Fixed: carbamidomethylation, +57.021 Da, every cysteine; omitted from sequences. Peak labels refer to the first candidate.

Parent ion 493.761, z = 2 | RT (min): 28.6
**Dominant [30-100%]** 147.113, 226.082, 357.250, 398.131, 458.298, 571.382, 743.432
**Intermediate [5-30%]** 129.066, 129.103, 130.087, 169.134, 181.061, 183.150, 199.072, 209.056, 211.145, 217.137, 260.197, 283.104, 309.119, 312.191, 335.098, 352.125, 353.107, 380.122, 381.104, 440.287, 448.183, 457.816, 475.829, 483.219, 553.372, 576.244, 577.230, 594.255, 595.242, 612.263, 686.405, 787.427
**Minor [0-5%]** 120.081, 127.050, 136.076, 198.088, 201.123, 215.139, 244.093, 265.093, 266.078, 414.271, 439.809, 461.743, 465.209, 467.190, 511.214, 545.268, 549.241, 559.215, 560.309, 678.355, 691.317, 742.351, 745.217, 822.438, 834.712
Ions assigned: {"y1-H2O": 129.10, "y1-NH3": 130.09, "y1": 147.11, "int(PI-CO)": 183.15, "int(PI)": 211.15, "int(IT)": 215.14, "b2-H2O": 226.08, "b2": 244.09, "y2": 260.20, "b3-H2O": 283.10, "int(ITP)": 312.19, "y3": 357.25, "b4-H2O": 398.13, "y4-H2O": 440.29, "y4": 458.30, "b5-H2O": 511.21, "y5-H2O": 553.37, "y5": 571.38, "b6-H2O": 612.26, "y6": 686.41, "y7": 743.43}
Likeliest peptide: ENGDITPIK, almost certain, 99%
Modifications: none; Cleavages seen: 7 of 8; Species: Homo sapiens; Order not shown by the fragments: E1-N2

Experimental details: Organism: Homo sapiens. Fragment ions were generated by HCD.